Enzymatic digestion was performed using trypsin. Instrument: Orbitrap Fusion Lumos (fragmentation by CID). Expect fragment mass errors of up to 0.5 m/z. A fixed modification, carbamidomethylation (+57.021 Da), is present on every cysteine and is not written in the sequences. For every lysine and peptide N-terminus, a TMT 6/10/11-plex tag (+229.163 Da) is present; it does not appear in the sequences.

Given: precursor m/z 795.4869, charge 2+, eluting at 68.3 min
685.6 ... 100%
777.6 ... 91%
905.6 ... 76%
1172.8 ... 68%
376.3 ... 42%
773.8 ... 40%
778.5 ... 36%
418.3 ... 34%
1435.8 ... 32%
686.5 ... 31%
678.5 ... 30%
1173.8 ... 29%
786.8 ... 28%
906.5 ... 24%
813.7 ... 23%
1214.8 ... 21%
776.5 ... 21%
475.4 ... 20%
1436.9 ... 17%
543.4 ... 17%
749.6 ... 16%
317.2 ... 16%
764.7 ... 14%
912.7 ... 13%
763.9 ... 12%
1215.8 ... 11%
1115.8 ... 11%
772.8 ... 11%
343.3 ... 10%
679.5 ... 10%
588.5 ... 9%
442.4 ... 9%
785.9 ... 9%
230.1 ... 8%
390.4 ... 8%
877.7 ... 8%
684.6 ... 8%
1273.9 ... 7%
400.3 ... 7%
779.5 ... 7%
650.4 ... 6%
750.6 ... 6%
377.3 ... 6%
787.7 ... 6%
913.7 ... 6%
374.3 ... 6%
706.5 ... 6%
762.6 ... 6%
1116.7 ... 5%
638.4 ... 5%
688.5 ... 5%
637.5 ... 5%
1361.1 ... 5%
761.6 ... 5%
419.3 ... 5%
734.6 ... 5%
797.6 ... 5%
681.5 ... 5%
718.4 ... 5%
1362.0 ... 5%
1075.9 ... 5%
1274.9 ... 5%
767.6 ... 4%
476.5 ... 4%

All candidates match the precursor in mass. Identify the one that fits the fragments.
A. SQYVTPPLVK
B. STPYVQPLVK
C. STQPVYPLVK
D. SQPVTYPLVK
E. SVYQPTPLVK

B; STPYVQPLVK.

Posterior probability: 99%
Interpreted peaks:
317.2	b(1)
376.3	y(1)
377.3	y(1) 13C
390.4	a(2)
400.3	b(2)-H2O
418.3	b(2)
419.3	b(2) 13C
475.4	y(2)
476.5	y(2) 13C
588.5	y(3)
637.5	y(9)++
650.4	a(4)
678.5	b(4)
679.5	b(4) 13C
685.6	y(4)
686.5	y(4) 13C
777.6	b(5)
778.5	b(5) 13C
786.8	precursor-H2O++
813.7	y(5)
905.6	b(6)
906.5	b(6) 13C
912.7	y(6)
913.7	y(6) 13C
1075.9	y(7)
1115.8	b(8)
1116.7	b(8) 13C
1172.8	y(8)
1173.8	y(8) 13C
1214.8	b(9)
1215.8	b(9) 13C
1273.9	y(9)
1274.9	y(9) 13C